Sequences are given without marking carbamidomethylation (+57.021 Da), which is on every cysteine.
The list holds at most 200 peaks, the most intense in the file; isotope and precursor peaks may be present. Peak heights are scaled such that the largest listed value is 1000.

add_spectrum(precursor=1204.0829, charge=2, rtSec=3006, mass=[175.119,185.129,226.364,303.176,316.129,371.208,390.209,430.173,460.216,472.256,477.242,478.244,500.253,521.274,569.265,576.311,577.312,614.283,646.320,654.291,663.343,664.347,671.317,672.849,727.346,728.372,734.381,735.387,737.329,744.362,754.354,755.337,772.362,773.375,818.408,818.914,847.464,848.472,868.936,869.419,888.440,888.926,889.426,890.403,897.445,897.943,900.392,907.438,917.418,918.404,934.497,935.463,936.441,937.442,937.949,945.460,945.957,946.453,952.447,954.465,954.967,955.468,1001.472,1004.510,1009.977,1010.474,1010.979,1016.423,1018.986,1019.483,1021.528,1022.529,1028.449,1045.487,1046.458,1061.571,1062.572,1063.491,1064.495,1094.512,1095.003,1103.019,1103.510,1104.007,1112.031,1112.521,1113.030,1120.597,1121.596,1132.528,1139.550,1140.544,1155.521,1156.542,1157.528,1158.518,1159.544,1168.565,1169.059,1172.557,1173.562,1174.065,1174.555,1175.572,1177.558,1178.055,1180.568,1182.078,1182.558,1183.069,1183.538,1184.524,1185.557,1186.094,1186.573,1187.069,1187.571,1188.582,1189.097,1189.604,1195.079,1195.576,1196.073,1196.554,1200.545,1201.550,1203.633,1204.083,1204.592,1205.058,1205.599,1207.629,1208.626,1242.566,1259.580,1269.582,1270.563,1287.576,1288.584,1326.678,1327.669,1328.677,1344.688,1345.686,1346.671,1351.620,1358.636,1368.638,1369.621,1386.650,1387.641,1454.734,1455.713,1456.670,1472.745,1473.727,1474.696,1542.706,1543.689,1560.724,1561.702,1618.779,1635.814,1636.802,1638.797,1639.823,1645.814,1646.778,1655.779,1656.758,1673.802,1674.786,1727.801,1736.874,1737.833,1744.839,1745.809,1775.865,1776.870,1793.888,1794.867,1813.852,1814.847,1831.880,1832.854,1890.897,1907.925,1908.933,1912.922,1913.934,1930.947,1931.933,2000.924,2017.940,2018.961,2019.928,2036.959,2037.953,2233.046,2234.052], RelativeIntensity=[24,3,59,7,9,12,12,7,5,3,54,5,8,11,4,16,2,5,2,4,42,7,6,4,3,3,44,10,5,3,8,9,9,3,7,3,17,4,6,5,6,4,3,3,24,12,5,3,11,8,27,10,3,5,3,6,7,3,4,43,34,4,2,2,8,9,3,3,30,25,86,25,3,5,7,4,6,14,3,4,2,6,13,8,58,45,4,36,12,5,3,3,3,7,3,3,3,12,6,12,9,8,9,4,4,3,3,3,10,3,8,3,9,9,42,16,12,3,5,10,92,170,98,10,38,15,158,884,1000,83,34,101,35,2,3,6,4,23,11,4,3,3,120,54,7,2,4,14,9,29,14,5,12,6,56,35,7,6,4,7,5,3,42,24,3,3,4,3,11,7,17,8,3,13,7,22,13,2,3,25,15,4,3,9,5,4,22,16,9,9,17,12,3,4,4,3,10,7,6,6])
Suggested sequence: ALWENGTYQHSVSSLASVSSQR (prob. 99%)
Elemental formula: C103H159N31O36 | Explained intensity: 82% | Organism: Homo sapiens | Observed mass: 2406.151 Da | Residues whose order the peaks leave open: none
Assignments: y1 175.119; b2 185.129; y2 303.176; WE internal 316.129; b3 371.208; y3 390.209; WEN internal 430.173; y4-NH3 460.216; a4 472.256; y4 477.242; y4+i 478.244; b4 500.253; y5 576.311; y5+i 577.312; y6-NH3 646.320; b6-NH3 654.291; y6 663.343; y6+i 664.347; b6 671.317; y13²⁺ 672.849; y14-NH3²⁺ 728.372; y7 734.381; y7+i 735.387; b7-H2O 754.354; b7-NH3 755.337; b7 772.362; y15²⁺ 818.408; y15²⁺+i 818.914; y8 847.464; y8+i 848.472; y16²⁺ 868.936; y17-H2O²⁺ 888.440; y17-NH3²⁺ 888.926; y17-NH3²⁺+i 889.426; y17²⁺ 897.445; y17²⁺+i 897.943; b17-H2O²⁺ 907.438; b8-H2O 917.418; b8-NH3 918.404; y9 934.497; y18-H2O²⁺ 945.460; y18-H2O²⁺+i 945.957; y18-H2O²⁺+2i 946.453; y18²⁺ 954.465; y18²⁺+i 954.967; y18²⁺+2i 955.468; y10-NH3 1004.510; y19-H2O²⁺ 1009.977; y19-H2O²⁺+i 1010.474; y19-H2O²⁺+2i 1010.979; y19²⁺ 1018.986; y19²⁺+i 1019.483; y10 1021.528; y10+i 1022.529; b9-H2O 1045.487; b9-NH3 1046.458; b9 1063.491; b9+i 1064.495; y20-H2O²⁺ 1103.019; y20-NH3²⁺ 1103.510; y20-NH3²⁺+i 1104.007; y20²⁺ 1112.031; y11 1120.597; y11+i 1121.596; y21²⁺ 1168.565; y21²⁺+i 1169.059; a10 1172.557; a10+i 1173.562; a10+2i 1174.555; precursor-H2O²⁺ 1195.079; precursor-NH3²⁺ 1195.576; precursor-NH3²⁺+i 1196.073; b10 1200.545; b10+i 1201.550; precursor²⁺ 1204.083; precursor²⁺+i 1204.592; y12 1207.629; y12+i 1208.626; a11 1259.580; b11-NH3 1270.563; b11 1287.576; b11+i 1288.584; y13-H2O 1326.678; y13 1344.688; y13+i 1345.686; b12-H2O 1368.638; b12-NH3 1369.621; b12 1386.650; y14-H2O 1454.734; y14-NH3 1455.713; y14 1472.745; b14-H2O 1542.706; b14-NH3 1543.689; b14 1560.724; y15-NH3 1618.779; y15 1635.814; b15-H2O 1655.779; b15-NH3 1656.758; b15 1673.802; b16-NH3 1727.801; y16 1736.874; b16 1744.839; y17-H2O 1775.865; y17-H2O+i 1776.870; y17 1793.888; b17-H2O 1813.852; b17-H2O+i 1814.847; b17 1831.880; y18-NH3 1890.897; y18 1907.925; y18+i 1908.933; b18-H2O 1912.922; b18-H2O+i 1913.934; b18 1930.947; b19-NH3 2000.924; y19-NH3 2019.928; y19 2036.959; y19+i 2037.953; b21 2233.046; b21+i 2234.052

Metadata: The sample under study is from Homo sapiens. Pan-14-3-3 antibody immunoprecipitation from 1 mg lysate on protein A/G magnetic beads, on-bead trypsin digestion, C18 desalting; nanoLC C18 50 cm, 68 min gradient, Orbitrap Exploris 480, DDA HCD positive mode. Recorded for this sample: strain: MCF7; material: cells; extract: pan-14-3-3 immunoprecipitation. Cleaved with trypsin. Fragmentation: HCD; instrument: Orbitrap Exploris 480.